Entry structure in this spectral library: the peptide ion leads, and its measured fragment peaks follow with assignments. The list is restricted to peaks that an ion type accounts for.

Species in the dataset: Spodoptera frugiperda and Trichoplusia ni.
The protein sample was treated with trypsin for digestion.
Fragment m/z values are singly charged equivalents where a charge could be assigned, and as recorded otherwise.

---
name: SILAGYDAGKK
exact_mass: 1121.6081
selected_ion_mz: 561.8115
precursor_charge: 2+
data:
  129.0660: 0.07  # AG internal
  129.1025: 0.27  # y1-H2O
  130.0865: 0.11  # y1-NH3
  136.0758: 0.12  # imm(Y)
  147.1129: 0.12  # y1
  157.1336: 0.11  # LA-CO internal
  173.1287: 1.00  # a2
  185.1286: 0.09  # LA internal
  186.1234: 0.08  # GK internal
  201.1235: 0.46  # b2
  275.2080: 0.04  # y2
  314.2076: 0.10  # b3
  332.2296: 0.07  # y3
  336.1192: 0.05  # GYD internal
  403.2690: 0.14  # y4
  518.2966: 0.05  # y5
  681.3577: 0.04  # y6
  738.3782: 0.31  # y7
  809.4150: 0.34  # y8
  922.4993: 0.25  # y9
Chance of being right: 0.99

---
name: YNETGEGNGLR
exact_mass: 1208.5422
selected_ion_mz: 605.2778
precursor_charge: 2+
data:
  136.0758: 1.00  # imm(Y)
  158.0925: 0.04  # y1-NH3
  159.0767: 0.02  # TG internal
  175.1191: 0.19  # y1
  187.0716: 0.03  # GE internal
  216.0981: 0.04  # NE-CO internal
  226.0822: 0.05  # NE-H2O internal
  244.0930: 0.08  # NE internal
  250.1189: 0.06  # a2
  261.0873: 0.17  # b2-NH3
  278.1138: 0.27  # b2
  345.2242: 0.06  # y3
  390.1294: 0.07  # b3-NH3
  407.1565: 0.04  # b3
  442.2396: 0.02  # y4-NH3
  459.2675: 0.02  # y4
  499.2609: 0.04  # y5-NH3
  516.2887: 0.28  # y5
  645.3321: 0.08  # y6
  684.3458: 0.02  # y7-H2O
  685.3286: 0.04  # y7-NH3
  702.3528: 0.47  # y7
  785.3836: 0.05  # y8-H2O
  803.4005: 0.41  # y8
  865.3327: 0.02  # b8
  914.4298: 0.11  # y9-H2O
  932.4434: 0.31  # y9
  1029.4633: 0.03  # y10-NH3
  1046.4869: 0.10  # y10
Chance of being right: 0.99